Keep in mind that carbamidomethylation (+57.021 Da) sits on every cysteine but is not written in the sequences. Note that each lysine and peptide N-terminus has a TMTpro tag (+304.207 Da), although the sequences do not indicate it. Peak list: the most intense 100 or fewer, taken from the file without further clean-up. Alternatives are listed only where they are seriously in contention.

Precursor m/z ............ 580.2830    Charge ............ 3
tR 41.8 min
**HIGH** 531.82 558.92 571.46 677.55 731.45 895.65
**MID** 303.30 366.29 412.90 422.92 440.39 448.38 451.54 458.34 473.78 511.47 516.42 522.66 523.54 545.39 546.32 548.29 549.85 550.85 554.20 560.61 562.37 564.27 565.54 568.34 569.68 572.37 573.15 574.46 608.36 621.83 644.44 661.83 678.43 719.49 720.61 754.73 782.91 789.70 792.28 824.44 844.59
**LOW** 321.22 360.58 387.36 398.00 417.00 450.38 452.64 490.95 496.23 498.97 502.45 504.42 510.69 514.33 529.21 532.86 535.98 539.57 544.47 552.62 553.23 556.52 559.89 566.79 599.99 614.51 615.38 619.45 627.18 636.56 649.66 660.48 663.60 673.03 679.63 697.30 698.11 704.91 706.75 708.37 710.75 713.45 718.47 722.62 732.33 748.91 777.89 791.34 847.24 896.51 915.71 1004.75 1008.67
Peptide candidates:
  DAADFAICMHAGR | near certain, 99%
Formula: C67[13C]7H116N20[15N]2O22S2
Bond coverage: 9 of 12
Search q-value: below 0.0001
Order not shown by the fragments: D1-A3, G12-R13
Fragment assignments: 303.30 y3; 366.29 y6 2+; 422.92 y7 2+; 440.39 y4; 448.38 b6 2+; 458.34 y8 2+; 531.82 y9 2+; 544.47 b3-H2O; 562.37 b3; 571.46 y5; 572.37 y5 isotope; 677.55 b4; 678.43 b4 isotope; 731.45 y6; 732.33 y6 isotope; 754.73 b11 2+; 844.59 y7; 895.65 b6; 896.51 b6 isotope; 1008.67 b7

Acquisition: The sample material stems from Homo sapiens. Sample conditions: strain: Ramos; material: cells. The proteins underwent trypsin digestion. How were the ions fragmented? By CID. Fragment tolerance: 0.5 m/z.